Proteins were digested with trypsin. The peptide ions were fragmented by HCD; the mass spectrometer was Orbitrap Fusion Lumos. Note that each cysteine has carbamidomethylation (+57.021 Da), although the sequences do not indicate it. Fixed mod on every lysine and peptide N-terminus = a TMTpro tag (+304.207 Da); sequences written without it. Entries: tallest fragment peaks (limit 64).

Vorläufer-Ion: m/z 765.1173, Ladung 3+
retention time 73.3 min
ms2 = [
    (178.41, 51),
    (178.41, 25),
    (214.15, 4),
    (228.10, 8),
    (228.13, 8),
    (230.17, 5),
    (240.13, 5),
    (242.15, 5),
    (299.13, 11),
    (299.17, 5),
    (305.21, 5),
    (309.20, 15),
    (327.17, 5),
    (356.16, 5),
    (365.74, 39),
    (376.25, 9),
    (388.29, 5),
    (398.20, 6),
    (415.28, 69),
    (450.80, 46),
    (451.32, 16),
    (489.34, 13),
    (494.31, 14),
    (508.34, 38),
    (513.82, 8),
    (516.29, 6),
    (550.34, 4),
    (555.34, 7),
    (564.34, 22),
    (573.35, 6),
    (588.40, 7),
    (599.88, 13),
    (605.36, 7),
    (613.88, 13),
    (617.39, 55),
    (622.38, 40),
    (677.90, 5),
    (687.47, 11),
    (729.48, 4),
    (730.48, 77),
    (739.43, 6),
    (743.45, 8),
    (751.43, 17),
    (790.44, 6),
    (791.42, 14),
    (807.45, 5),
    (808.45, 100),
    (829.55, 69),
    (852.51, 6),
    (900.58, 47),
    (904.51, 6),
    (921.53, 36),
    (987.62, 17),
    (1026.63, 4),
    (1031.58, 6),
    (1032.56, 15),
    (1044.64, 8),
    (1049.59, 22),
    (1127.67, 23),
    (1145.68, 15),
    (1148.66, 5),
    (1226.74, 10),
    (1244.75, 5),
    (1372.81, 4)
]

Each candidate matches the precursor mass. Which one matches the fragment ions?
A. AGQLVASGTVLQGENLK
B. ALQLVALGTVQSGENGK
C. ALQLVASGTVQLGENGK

Answer: C
Matched fragment ions of the b and y series: 2 for A, 11 for B and 19 for C.

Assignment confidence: almost certain, 99%
Fragment annotation: 214.15 (LQ-CO internal) | 228.13 (VQ internal) | 242.15 (LQ internal) | 299.17 (QLG internal) | 305.21 (cleaved tag) | 376.25 (b1) | 451.32 (y1) | 489.34 (b2) | 508.34 (y2) | 516.29 (y7-H2O++) | 605.36 (y3-NH3) | 617.39 (b3) | 622.38 (y3) | 730.48 (b4) | 751.43 (y4) | 790.44 (y5-H2O) | 791.42 (y5-NH3) | 808.45 (y5) | 829.55 (b5) | 900.58 (b6) | 904.51 (y6-NH3) | 921.53 (y6) | 987.62 (b7) | 1026.63 (b8-H2O) | 1031.58 (y7-H2O) | 1032.56 (y7-NH3) | 1044.64 (b8) | 1049.59 (y7) | 1127.67 (b9-H2O) | 1145.68 (b9) | 1148.66 (y8) | 1226.74 (b10-H2O) | 1244.75 (b10) | 1372.81 (b11)